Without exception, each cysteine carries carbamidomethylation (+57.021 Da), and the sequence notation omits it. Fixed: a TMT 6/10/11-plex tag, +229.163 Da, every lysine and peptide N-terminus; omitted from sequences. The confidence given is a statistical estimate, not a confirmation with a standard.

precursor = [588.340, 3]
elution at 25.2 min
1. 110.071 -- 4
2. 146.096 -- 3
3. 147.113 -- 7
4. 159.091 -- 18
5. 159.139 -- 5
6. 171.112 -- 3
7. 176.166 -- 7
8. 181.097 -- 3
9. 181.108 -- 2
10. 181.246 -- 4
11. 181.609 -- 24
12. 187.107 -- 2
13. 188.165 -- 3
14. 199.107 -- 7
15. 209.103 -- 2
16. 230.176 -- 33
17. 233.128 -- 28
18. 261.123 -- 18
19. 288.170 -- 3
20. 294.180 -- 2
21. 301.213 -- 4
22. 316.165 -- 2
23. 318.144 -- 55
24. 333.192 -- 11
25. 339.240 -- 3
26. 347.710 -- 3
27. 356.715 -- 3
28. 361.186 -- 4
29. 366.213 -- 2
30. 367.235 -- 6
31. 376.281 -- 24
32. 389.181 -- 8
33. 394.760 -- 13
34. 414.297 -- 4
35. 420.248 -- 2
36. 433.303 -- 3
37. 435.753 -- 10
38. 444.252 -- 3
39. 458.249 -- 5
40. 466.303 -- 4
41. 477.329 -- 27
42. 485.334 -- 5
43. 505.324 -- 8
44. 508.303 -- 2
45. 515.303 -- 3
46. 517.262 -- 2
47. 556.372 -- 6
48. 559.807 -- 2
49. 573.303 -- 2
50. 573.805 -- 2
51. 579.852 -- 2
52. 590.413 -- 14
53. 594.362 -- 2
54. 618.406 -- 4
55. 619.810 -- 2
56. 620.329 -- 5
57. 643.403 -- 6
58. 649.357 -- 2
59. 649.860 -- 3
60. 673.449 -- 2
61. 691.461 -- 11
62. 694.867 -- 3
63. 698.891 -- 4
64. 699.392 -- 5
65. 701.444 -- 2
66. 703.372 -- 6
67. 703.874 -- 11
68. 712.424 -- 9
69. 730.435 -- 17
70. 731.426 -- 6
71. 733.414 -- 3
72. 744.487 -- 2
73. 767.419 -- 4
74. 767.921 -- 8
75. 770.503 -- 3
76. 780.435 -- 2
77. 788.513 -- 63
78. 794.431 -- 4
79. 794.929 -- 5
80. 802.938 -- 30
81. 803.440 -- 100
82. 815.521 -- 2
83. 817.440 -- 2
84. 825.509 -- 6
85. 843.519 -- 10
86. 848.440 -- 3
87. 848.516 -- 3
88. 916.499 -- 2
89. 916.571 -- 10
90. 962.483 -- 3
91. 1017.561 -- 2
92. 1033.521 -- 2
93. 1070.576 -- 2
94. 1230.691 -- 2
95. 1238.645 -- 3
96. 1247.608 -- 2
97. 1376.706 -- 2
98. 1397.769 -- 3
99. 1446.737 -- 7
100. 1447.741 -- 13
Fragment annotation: 376.281 is y1 +K | 505.324 is y2 +E | 618.406 is y3 +I | 848.516 is y5 +MV | 1070.576 is y7 +AE[+21.9819] | 649.357 is y9++ +QV | 698.891 is y10++ +V | 367.235 is b1 +H | 466.303 is b2 +V | 594.362 is b3 +Q | 458.249 is b6++ +VAE[+21.9819] | 573.303 is b8++ +MV | 339.240 is a1 | 110.071 is imm H | 573.805 is b8++ isotope | 649.860 is y9++ isotope | 699.392 is y10++ isotope
Likeliest peptide: HVQVAEMVIEK and a sodium ion in place of a proton (+21.982 Da), position not fixed by the fragments (0.40)
Measured neutral mass: 1761.998 Da

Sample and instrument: Biological source: Escherichia coli. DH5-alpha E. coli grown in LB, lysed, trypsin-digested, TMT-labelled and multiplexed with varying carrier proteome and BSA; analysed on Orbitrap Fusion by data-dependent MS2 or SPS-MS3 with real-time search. Conditions of this sample: strain: DH5-alpha; material: cell lysate digest; medium: LB broth. Cleavage enzyme: trypsin. The peptide ions were fragmented by HCD; the mass spectrometer was Orbitrap Fusion.